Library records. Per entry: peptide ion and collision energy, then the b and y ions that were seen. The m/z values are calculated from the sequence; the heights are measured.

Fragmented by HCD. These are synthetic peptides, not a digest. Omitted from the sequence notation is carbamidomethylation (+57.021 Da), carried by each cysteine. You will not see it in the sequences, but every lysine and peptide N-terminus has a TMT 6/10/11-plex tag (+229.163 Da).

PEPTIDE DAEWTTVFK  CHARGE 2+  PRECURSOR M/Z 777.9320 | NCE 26
345.1971/60.0 = b1+
376.2757/60.0 = y1+
416.2343/31.0 = b2+
523.3442/93.0 = y2+
545.2769/100.0 = b3+
622.4125/31.0 = y3+
723.4603/49.0 = y4+
731.3562/53.0 = b4+
824.5079/61.0 = y5+
832.4039/38.0 = b5+
933.4515/27.0 = b6+
1010.5872/51.0 = y6+
1032.5199/40.0 = b7+
1139.6299/19.0 = y7+
1179.5884/23.0 = b8+
1210.6670/26.0 = y8+

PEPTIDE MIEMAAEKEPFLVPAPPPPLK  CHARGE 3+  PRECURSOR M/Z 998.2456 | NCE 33
293.7099/2.0 = y3++
342.2363/18.0 = y4++
361.2107/9.0 = b1+
376.2757/8.0 = y1+
390.7627/16.0 = y5++
439.2891/78.0 = y6++
474.2948/6.0 = b2+
474.8076/1.0 = y7++
523.3340/4.0 = y8++
572.8682/2.0 = y9++
586.4125/8.0 = y3+
603.3373/6.0 = b3+
681.8799/8.0 = b8++
683.4653/34.0 = y4+
734.3778/3.0 = b4+
746.4012/34.0 = b9++
780.5181/30.0 = y5+
794.9276/4.0 = b10++
805.4150/4.0 = b5+
868.4618/32.0 = b11++
877.5709/85.0 = y6+
925.0038/70.0 = b12++
948.6080/5.0 = y7+
974.5380/100.0 = b13++
994.6211/1.0 = y14++
1005.4946/3.0 = b7+
1023.0644/2.0 = b14++
1045.6608/35.0 = y8+
1058.5830/17.0 = b15++
1144.7291/4.0 = y9+
1362.7526/1.0 = b8+
1491.7952/3.0 = b9+
1501.9344/1.0 = y12+

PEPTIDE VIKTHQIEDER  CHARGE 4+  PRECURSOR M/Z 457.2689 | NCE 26
175.1190/13.6 = y1+
304.1616/60.6 = y2+
331.1612/1.5 = y5++
346.5672/12.1 = b5+++
389.2534/81.8 = b6+++
395.1905/3.0 = y6++
400.2939/7.6 = b3++
419.1885/12.1 = y3+
426.9481/10.6 = b7+++
442.3227/3.0 = b2+
450.8178/30.3 = b4++
463.7200/3.0 = y7++
469.9623/10.6 = b8+++
508.3046/54.5 = b9+++
519.3472/100.0 = b5++
548.2311/36.4 = y4+
551.3188/7.6 = b10+++
583.3765/15.1 = b6++
661.3151/40.9 = y5+
789.3737/12.1 = y6+

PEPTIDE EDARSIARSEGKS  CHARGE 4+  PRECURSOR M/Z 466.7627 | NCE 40
106.0499/3.0 = y1+
351.1926/4.0 = b4++
359.2128/14.0 = b1+
376.8823/2.0 = b8+++
394.7086/3.0 = b5++
446.7561/2.0 = y6++
451.2507/4.0 = b6++
463.3078/5.0 = y2+
464.2703/90.0 = y11+++
474.2397/100.0 = b2+
482.2747/9.0 = y7++
486.7692/4.0 = b7++
520.3292/15.0 = y3+
538.8167/7.0 = y8++
545.2769/5.0 = b3+
582.3327/26.0 = y9++
608.3358/3.0 = b9++
649.3718/4.0 = y4+
701.3780/4.0 = b4+
736.4039/7.0 = y5+

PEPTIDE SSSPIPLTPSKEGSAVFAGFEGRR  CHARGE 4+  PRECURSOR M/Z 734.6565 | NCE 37
175.1190/29.0 = y1+
194.6244/7.0 = y3++
317.2022/5.0 = b1+
332.6799/2.0 = y5++
361.1906/3.0 = y6++
388.2415/6.0 = y3+
396.7092/5.0 = y7++
404.2343/6.0 = b2+
470.2434/6.0 = y8++
491.2663/81.0 = b3+
517.2841/2.0 = y4+
519.7776/2.0 = y9++
555.2961/2.0 = y10++
588.3190/5.0 = b4+
627.3229/6.0 = y12++
642.0128/23.0 = y16+++
664.3525/2.0 = y5+
675.6954/8.0 = y17+++
691.8442/2.0 = y13++
701.4031/100.0 = b5+
713.3900/2.0 = y18+++
721.3740/7.0 = y6+
745.7410/31.0 = y19+++
792.4111/6.0 = y7+
798.4559/2.0 = b6+
815.7866/2.0 = y21+++
841.9901/2.0 = b12++
870.4731/3.0 = y14++
911.5400/8.0 = b7+
913.9892/7.0 = y15++
921.1690/6.0 = b23+++
939.4796/5.0 = y8+
949.5354/5.0 = b15++
962.5156/46.0 = y16++
999.0696/3.0 = b16++
1012.5876/6.0 = b8+
1013.0394/14.0 = y17++
1038.5480/1.0 = y9+
1069.5814/7.0 = y18++
1109.5851/14.0 = y10+
1118.1078/38.0 = y19++
1136.6331/2.0 = b19++
1174.6498/1.0 = y20++
1223.1763/2.0 = y21++
1253.6385/2.0 = y12+

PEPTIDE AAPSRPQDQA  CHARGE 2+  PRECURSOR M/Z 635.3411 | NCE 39
218.1135/2.0 = y2+
301.2073/34.0 = b1+
356.7188/15.0 = b5++
372.2444/42.0 = b2+
405.2452/2.0 = b6++
469.2745/5.0 = b7++
526.7880/100.0 = b8++
556.3292/9.0 = b4+
558.2518/19.0 = y5+
590.8173/12.0 = b9++
712.4304/3.0 = b5+
898.4377/31.0 = y8+
969.4749/17.0 = y9+

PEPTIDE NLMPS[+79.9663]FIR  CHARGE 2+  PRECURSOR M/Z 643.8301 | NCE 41
175.1190/68.0 = y1+
288.2030/5.0 = y2+
344.2131/54.0 = b1+
435.2714/7.0 = y3+
457.2972/70.0 = b2+
588.3377/100.0 = b3+

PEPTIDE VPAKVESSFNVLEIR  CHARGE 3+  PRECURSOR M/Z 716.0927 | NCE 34
175.1190/29.0 = y1+
288.2030/72.0 = y2+
329.2386/100.0 = b1+
417.2456/3.0 = y3+
427.7968/10.0 = b4++
477.3311/10.0 = b5++
497.3285/2.0 = b3+
530.3297/3.0 = y4+
541.8524/22.0 = b6++
585.3683/6.0 = b7++
628.8843/7.0 = b8++
629.3981/5.0 = y5+
702.4186/9.0 = b9++
743.4410/3.0 = y6+
759.4401/22.0 = b10++
808.9742/15.0 = b11++
825.4749/2.0 = y12++
860.9934/1.0 = y13++
865.5163/8.0 = b12++
909.5198/82.0 = y14++
930.0376/19.0 = b13++
977.5414/2.0 = y8+
986.5796/3.0 = b14++
1064.5735/5.0 = y9+
1193.6161/3.0 = y10+
1292.6844/2.0 = y11+

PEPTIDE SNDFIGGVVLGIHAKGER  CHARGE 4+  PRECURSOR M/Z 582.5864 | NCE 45
175.1190/26.0 = y1+
309.5172/2.0 = y6+++
317.2022/5.0 = b1+
361.1830/2.0 = y3+
395.2426/2.0 = y5++
431.2452/9.0 = b2+
463.7721/7.0 = y6++
520.3141/2.0 = y7++
546.2721/100.0 = b3+
548.8249/13.0 = y8++
605.3669/13.0 = y9++
654.9011/8.0 = y10++
693.3405/32.0 = b4+
704.4353/2.0 = y11++
718.4409/3.0 = y4+
732.9460/2.0 = y12++
761.4568/7.0 = y13++
789.4780/4.0 = y5+
806.4246/4.0 = b5+
863.4460/4.0 = b6+
920.4675/11.0 = b7+
926.5369/5.0 = y6+
1019.5359/3.0 = b8+
1096.6425/9.0 = y8+
1209.7266/4.0 = y9+
1308.7949/2.0 = y10+

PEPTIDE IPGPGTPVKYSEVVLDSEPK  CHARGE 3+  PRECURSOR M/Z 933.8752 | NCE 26
343.2543/70.8 = b1+
376.2757/4.6 = y1+
473.3285/33.8 = y2+
497.3285/1.5 = b3+
602.3711/3.1 = y3+
653.4184/4.6 = b9++
689.4031/21.5 = y4+
734.9500/4.6 = b10++
752.4504/1.5 = b6+
778.4661/1.5 = b11++
804.4301/9.2 = y5+
842.9874/10.8 = b12++
892.5215/10.8 = b13++
917.5141/10.8 = y6+
926.5270/3.1 = y12++
942.0558/15.4 = b14++
998.5978/10.8 = b15++
1016.5825/6.2 = y7+
1024.5876/7.7 = y14++
1056.1113/27.7 = b16++
1099.6273/4.6 = b17++
1115.6510/3.1 = y8+
1152.1486/4.6 = y17++
1164.1486/26.1 = b18++
1229.1857/100.0 = y19++
1331.7256/1.5 = y10+

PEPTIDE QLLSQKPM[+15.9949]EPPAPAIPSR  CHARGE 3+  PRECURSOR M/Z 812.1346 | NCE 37
175.1190/27.0 = y1+
262.1510/2.0 = y2+
320.6925/3.0 = y6++
358.2288/34.0 = b1+
359.2037/29.0 = y3+
404.7374/2.0 = y8++
453.2638/11.0 = y9++
471.3128/27.0 = b2+
543.3250/4.0 = y5+
578.8763/56.0 = b6++
584.3969/22.0 = b3+
627.4027/3.0 = b7++
640.3777/23.0 = y6+
671.4290/12.0 = b4+
700.9204/4.0 = b8++
711.4148/6.0 = y7+
765.4417/15.0 = b9++
799.4875/17.0 = b5+
808.4676/19.0 = y8+
813.9681/5.0 = b10++
818.4581/3.0 = y13++
862.4945/4.0 = b11++
882.4874/3.0 = y14++
898.0131/7.0 = b12++
905.5203/100.0 = y9+
926.0034/2.0 = y15++
982.0580/4.0 = b14++
982.5455/7.0 = y16++
1034.5629/7.0 = y10+
1039.0875/2.0 = y17++
1156.7454/7.0 = b6+
1278.6511/7.0 = y12+

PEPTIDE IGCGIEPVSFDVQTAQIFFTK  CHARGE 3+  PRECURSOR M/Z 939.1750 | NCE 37
343.2543/8.0 = b1+
376.2757/33.0 = y1+
400.2757/3.0 = b2+
477.3234/37.0 = y2+
560.3064/4.0 = b3+
617.3278/12.0 = b4+
624.3918/41.0 = y3+
730.4119/27.0 = b5+
771.4603/76.0 = y4+
859.4545/100.0 = b6+
884.5443/23.0 = y5+
956.5073/5.0 = b7+
1012.6029/15.0 = y6+
1055.5757/35.0 = b8+
1083.6400/10.0 = y7+
1142.6077/12.0 = b9+
1184.6876/9.0 = y8+
1289.6761/5.0 = b10+
1312.7462/4.0 = y9+
1404.7031/28.0 = b11+
1503.7715/13.0 = b12+
1631.8301/2.0 = b13+